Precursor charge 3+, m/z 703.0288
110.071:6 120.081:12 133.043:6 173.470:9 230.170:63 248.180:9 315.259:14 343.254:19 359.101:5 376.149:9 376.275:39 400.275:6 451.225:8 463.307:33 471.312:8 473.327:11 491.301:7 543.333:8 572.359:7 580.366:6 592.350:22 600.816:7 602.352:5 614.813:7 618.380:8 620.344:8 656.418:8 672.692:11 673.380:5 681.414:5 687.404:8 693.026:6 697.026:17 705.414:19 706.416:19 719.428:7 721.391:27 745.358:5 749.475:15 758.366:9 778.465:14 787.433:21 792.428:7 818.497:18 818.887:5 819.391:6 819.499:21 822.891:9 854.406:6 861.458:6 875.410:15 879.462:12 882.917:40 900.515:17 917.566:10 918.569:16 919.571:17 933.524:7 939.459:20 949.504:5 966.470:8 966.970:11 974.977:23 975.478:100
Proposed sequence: [+229.1629]-IGAFSIVC[+57.0215]ESAEESK[+229.1629] and a sodium ion in place of a proton (+21.982 Da), position not fixed by the fragments, probability 0.90
From protein: Aspartate aminotransferase (CTHT_0000600, G0RYU4)
Location: 279-293
Taxon: Chaetomium thermophilum
Precursor neutral mass: 2106.065 Da
Assigned peaks: 120.081 [imm. F], 133.043 [imm. C(cam)], 230.170 [cleaved tag], 315.259 [a1], 343.254 [b1], 376.275 [y1], 400.275 [b2], 463.307 [y2], 471.312 [b3], 592.350 [y3], 618.380 [b4], 687.404 [b5-18], 697.026 [precursor-18^3+], 705.414 [b5], 721.391 [y4], 745.358 [y11^2+], 792.428 [y5], 818.497 [b6], 818.887 [y12^2+], 819.391 [y12^2+ iso1], 854.406 [y13^2+], 861.458 [y6-18], 879.462 [y6], 882.917 [y14^2+], 917.566 [b7]

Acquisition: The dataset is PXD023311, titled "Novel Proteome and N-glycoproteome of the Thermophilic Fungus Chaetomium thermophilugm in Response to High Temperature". The sample was sourced from Thermochaetoides thermophila. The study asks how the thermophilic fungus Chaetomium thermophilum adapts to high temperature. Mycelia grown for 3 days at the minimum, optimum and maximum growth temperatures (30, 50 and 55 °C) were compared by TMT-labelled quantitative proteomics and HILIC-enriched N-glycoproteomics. The sample: strain: CGMCC 3.17990; material: mycelium; medium: CCM medium; time: 3 days growth; temperature: 30, 50 and 55 °C mixed in one TMT set; fraction: 16. Proteins were cut into peptides with trypsin. The measurements used Q Exactive Plus as the mass spectrometer and HCD for fragmentation.